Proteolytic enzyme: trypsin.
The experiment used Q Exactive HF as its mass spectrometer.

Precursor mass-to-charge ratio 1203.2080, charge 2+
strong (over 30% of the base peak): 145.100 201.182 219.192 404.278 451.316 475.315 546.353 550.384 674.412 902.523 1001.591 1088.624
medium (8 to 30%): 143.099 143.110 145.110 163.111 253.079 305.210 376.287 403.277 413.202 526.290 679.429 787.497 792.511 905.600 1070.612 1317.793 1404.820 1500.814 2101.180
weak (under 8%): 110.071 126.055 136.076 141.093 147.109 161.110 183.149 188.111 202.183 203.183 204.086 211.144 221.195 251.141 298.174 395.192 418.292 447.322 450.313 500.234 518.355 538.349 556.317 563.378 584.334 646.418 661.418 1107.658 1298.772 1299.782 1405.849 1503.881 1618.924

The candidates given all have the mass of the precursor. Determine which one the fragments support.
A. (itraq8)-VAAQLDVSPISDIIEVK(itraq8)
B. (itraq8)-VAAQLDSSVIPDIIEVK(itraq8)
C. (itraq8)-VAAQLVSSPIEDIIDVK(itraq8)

Answer: A

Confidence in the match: very high
Identified fragments: 451.316 is y1, 550.384 is y2, 679.429 is y3, 792.511 is y4, 905.600 is y5, 1107.658 is y7, 1317.793 is y9, 1404.820 is y10, 1503.881 is y11, 1618.924 is y12, 404.278 is b1, 475.315 is b2, 546.353 is b3, 674.412 is b4, 787.497 is b5, 902.523 is b6, 1001.591 is b7, 1088.624 is b8, 1298.772 is b10, 1500.814 is b12, 661.418 is y3-18, 1299.782 is y9-18, 1070.612 is b8-18, 376.287 is a1, 447.322 is a2, 518.355 is a3, 646.418 is a4, 183.149 is internal-PI-28, 211.144 is internal-PI, 298.174 is internal-SPI, 413.202 is internal-PISD, 526.290 is internal-PISDI, 305.210 is cleaved tag